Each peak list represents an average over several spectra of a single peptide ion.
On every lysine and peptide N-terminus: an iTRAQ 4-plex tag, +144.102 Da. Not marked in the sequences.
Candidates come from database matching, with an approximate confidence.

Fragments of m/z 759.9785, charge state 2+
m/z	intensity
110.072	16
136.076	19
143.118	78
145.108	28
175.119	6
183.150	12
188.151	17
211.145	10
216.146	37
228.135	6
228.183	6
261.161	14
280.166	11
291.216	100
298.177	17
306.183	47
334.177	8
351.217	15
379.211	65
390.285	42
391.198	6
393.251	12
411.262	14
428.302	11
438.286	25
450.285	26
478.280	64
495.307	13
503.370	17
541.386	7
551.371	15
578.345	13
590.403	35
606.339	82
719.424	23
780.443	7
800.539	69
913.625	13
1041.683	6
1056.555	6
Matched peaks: 136.076 imm. Y | 145.108 intact tag | 183.150 internal-LP-CO | 188.151 a1+ | 211.145 internal-LP | 216.146 b1+ | 228.135 internal-VQ | 280.166 internal-PIS-H2O | 291.216 y1+ | 298.177 internal-PIS | 351.217 a2+ | 379.211 b2+ | 390.285 y2+ | 391.198 internal-YVQ | 411.262 internal-LPIS | 450.285 a3+ | 478.280 b3+ | 503.370 y3+ | 578.345 a4+ | 590.403 y4+ | 606.339 b4+ | 719.424 b5+ | 800.539 y6+ | 913.625 y7+ | 1041.683 y8+
Rank 1: AYVQLPISLVK - confident, 99%
Mods: only the fixed ones | Molecular formula: C67[13C]6H123N15[15N]2O17 | Calculated mass: 1517.9425 Da

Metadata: Derived from Plasmodium falciparum. Ion dissociation was performed by HCD.